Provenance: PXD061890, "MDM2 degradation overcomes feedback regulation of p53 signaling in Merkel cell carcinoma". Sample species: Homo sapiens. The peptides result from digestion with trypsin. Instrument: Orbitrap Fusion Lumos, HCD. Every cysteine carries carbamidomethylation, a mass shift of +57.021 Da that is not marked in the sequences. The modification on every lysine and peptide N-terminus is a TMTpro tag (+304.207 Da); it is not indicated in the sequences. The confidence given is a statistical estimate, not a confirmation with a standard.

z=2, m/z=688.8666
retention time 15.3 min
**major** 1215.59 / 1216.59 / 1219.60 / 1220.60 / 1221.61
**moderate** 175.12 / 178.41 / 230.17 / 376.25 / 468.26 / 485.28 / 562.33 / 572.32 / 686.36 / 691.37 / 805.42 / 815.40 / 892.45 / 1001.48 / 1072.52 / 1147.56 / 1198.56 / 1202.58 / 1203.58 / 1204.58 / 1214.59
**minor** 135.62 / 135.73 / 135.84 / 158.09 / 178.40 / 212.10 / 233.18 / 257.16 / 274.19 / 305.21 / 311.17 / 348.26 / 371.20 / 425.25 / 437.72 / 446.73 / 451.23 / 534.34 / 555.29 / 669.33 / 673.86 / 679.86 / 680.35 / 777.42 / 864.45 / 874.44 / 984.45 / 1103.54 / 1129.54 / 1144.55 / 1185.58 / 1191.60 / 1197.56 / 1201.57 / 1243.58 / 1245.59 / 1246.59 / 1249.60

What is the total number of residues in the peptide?
Residues: 9.

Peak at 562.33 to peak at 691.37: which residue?
The spacing of 129.04 matches glutamate (E), whose residue mass is 129.04.

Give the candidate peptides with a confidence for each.
AWENSPNVR (0.99)

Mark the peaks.
158.09  y1-17
175.12  y1
257.16  y2-17
274.19  y2
305.21  whole tag
311.17  int. PNV
348.26  a1
371.20  y3-17
376.25  b1
468.26  y4-17
485.28  y4
534.34  a2
555.29  y5-17
562.33  b2
572.32  y5
669.33  y6-17
679.86  parent-18^2
680.35  parent-17^2
686.36  y6
691.37  b3
777.42  a4
805.42  b4
815.40  y7
864.45  a5
874.44  b5-18
892.45  b5
984.45  y8-17
1001.48  y8
1103.54  b7
1185.58  b8-17

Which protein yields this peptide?
Protein PRRC2C (PRRC2C, Q9Y520), residues 2256 to 2264.

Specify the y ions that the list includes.
y1, y2, y4, y5, y6, y7 and y8.

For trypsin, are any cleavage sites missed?
None were missed.